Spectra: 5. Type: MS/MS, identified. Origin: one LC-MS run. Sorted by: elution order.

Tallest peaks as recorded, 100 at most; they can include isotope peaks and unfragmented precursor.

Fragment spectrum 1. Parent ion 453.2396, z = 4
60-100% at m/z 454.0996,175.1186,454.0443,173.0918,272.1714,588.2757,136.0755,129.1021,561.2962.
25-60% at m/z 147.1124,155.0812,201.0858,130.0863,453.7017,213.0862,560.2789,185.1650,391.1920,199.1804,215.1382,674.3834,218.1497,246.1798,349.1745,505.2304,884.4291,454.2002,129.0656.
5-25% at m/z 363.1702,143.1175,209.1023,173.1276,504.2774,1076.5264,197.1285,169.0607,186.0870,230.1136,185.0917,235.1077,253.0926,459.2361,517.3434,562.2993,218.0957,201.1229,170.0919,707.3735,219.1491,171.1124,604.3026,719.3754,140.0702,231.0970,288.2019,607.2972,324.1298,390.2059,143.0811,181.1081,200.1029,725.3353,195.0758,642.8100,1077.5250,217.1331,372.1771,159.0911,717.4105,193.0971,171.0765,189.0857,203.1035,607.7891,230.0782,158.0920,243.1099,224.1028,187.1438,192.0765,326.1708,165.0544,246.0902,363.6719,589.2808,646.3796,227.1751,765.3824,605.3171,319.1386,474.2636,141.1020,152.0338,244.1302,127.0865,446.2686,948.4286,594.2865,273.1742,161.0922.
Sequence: AEILVAHDADEETIRK [0.90]
Monoisotopic mass: 1808.9268 Da | Error: +1.4 ppm | Matched intensity: 16% | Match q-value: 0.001 | Order not fixed by the main ion series: A1-E2, I3-V5, D8-E11, T13-R15
Identified fragments:
m/z 129.10: y1-H2O
m/z 130.09: y1-NH3
m/z 147.11: y1
m/z 173.09: a2
m/z 201.09: b2
m/z 517.34: y4
m/z 607.30: y10²⁺
m/z 642.81: y11²⁺
m/z 646.38: y5
m/z 1076.53: y9
m/z 1077.53: y9 13C

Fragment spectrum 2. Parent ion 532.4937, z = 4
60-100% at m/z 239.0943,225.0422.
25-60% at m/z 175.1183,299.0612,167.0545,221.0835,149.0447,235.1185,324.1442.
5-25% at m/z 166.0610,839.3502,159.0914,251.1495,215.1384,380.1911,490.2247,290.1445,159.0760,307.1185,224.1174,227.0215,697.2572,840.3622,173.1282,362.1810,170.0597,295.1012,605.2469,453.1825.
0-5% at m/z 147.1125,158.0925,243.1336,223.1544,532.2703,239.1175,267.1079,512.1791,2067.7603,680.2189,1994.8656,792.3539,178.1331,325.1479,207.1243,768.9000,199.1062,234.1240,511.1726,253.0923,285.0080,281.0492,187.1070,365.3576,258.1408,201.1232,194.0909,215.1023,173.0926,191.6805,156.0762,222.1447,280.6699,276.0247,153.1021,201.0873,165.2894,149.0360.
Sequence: WHEEDVLEIHPHDAEDR [0.99]
Monoisotopic mass: 2125.9453 Da | Error: +0.2 ppm | Matched intensity: 26% | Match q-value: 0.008 | From protein: Formate dehydrogenase subunit alpha (fdhF_2, A0A9W6LU37) | Order not fixed by the main ion series: W1-H2, E4-D5, V6-H10, P11-H12, A14-E15
Identified fragments:
m/z 158.09: y1-NH3
m/z 159.09: imm W
m/z 175.12: y1
m/z 290.14: y2
m/z 324.14: b2
m/z 325.15: b2 13C
m/z 362.18: internal-EIH-H2O
m/z 380.19: internal-EIH
m/z 453.18: b3
m/z 490.22: y4
m/z 511.17: internal-HEED
m/z 605.25: y5
m/z 697.26: b5
m/z 839.35: y7

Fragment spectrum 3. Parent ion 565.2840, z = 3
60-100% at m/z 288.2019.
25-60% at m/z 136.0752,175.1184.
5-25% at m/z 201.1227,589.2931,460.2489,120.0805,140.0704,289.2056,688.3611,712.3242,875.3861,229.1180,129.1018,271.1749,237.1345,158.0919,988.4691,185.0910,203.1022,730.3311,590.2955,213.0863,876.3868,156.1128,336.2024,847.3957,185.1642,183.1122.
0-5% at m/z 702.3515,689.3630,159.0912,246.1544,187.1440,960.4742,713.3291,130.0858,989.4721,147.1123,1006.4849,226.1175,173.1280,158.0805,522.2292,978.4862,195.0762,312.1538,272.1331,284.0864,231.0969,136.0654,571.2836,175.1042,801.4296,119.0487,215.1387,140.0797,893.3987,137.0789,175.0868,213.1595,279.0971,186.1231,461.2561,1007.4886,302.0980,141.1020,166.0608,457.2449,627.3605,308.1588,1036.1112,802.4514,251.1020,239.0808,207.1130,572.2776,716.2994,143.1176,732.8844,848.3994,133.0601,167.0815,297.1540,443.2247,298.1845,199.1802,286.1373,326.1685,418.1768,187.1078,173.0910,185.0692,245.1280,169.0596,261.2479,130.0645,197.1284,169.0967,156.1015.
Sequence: ETIDRDYLVEGDLR [0.99]
Monoisotopic mass: 1692.8319 Da | Error: -1.0 ppm | Matched intensity: 72% | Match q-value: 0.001 | From protein: Small ribosomal subunit protein uS13 (rpsM, A0A9W6LTE9) | Order not fixed by the main ion series: E1-T2, I3-R5, G11-D12
Identified fragments:
m/z 136.08: imm Y
m/z 137.08: imm Y 13C
m/z 158.09: y1-NH3
m/z 175.12: y1
m/z 185.16: internal-LV-CO
m/z 187.14: internal-TI-CO
m/z 197.13: internal-TI-H2O
m/z 201.12: internal-ID-CO
m/z 203.10: a2
m/z 213.09: b2-H2O
m/z 213.16: internal-LV
m/z 215.14: internal-TI
m/z 229.12: internal-ID
m/z 231.10: b2
m/z 251.10: internal-DY-CO
m/z 271.17: y2-NH3
m/z 272.13: internal-DR
m/z 279.10: internal-DY
m/z 284.09: internal-EGD-H2O
m/z 286.14: internal-VEG
m/z 288.20: y2
m/z 289.21: y2 13C
m/z 302.10: internal-EGD
m/z 308.16: b5²⁺
m/z 326.17: b3-H2O
m/z 443.22: y4-NH3
m/z 460.25: y4
m/z 461.26: y4 13C
m/z 571.28: y5-H2O
m/z 589.29: y5
m/z 590.30: y5 13C
m/z 688.36: y6
m/z 689.36: y6 13C
m/z 712.32: b6-H2O
m/z 713.33: b6-H2O 13C
m/z 730.33: b6
m/z 875.39: b7-H2O
m/z 876.39: b7-H2O 13C
m/z 893.40: b7
m/z 978.49: a8
m/z 988.47: b8-H2O
m/z 989.47: b8-H2O 13C
m/z 1006.48: b8
m/z 1007.49: b8 13C

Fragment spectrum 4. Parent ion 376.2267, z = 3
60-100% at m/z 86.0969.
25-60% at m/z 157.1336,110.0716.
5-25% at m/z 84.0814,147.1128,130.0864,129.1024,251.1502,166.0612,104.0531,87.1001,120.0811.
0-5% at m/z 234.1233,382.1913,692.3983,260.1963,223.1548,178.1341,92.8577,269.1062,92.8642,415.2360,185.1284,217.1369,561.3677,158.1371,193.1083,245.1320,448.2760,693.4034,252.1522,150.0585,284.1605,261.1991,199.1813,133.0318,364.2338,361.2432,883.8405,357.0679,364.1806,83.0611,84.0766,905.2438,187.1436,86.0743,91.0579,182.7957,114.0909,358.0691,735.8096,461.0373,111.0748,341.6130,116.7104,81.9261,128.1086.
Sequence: AILHMLSTLK [0.99]
Monoisotopic mass: 1125.6580 Da | Error: +0.2 ppm | Matched intensity: 85% | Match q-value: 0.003 | Order not fixed by the main ion series: A1-I2
Identified fragments:
m/z 84.08: imm K-NH3
m/z 86.10: imm L/I
m/z 87.10: imm L/I 13C
m/z 104.05: imm M
m/z 110.07: imm H
m/z 111.07: imm H 13C
m/z 129.10: y1-H2O
m/z 130.09: y1-NH3
m/z 147.11: y1
m/z 157.13: a2
m/z 158.14: a2 13C
m/z 185.13: b2
m/z 217.14: internal-ML-CO
m/z 223.15: internal-LH-CO
m/z 245.13: internal-ML
m/z 251.15: internal-LH
m/z 252.15: internal-LH 13C
m/z 260.20: y2
m/z 261.20: y2 13C
m/z 269.11: internal-HM
m/z 361.24: y3
m/z 364.23: internal-ILH
m/z 382.19: internal-LHM
m/z 415.24: y7²⁺
m/z 448.28: y4
m/z 561.37: y5
m/z 692.40: y6
m/z 693.40: y6 13C

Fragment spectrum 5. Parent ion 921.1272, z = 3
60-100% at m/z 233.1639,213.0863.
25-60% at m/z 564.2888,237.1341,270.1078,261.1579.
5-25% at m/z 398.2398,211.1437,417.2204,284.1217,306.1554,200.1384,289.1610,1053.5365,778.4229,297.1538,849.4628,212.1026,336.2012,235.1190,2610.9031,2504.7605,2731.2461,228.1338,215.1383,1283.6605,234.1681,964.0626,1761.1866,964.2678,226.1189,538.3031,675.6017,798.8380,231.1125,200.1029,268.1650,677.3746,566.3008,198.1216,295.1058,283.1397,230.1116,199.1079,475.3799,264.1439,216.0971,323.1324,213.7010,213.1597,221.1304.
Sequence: FIPAHPIAGTEFSGPDAGFATLFQNR [0.90]
Monoisotopic mass: 2760.3660 Da | Error: -2.3 ppm | Matched intensity: 45% | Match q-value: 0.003 | From protein: prephenate dehydrogenase (EHO51_09315, A0A3G8M4N3) | Order not fixed by the main ion series: F1-I2, P3-H5, P6-A17, G18-F19, N25-R26
Identified fragments:
m/z 212.10: internal-AGT-H2O
m/z 230.11: internal-AGT
m/z 233.16: a2
m/z 234.17: a2 13C
m/z 261.16: b2
m/z 270.11: internal-GPD
m/z 284.12: internal-PDA
m/z 289.16: y2
m/z 306.16: internal-PAH
m/z 417.22: y3
m/z 564.29: y4
m/z 566.30: b5
m/z 677.37: y5
m/z 778.42: y6
m/z 849.46: y7
m/z 1053.54: y9

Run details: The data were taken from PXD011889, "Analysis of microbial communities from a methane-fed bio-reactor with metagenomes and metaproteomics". Conditions of this sample: organism: bioreactor microbial community (Methylocystis, Pseudoxanthomonas, Meiothermus); treatment: methane with selenate as electron acceptor. The protein sample was treated with trypsin for digestion. These are HCD spectra acquired on Q Exactive Plus.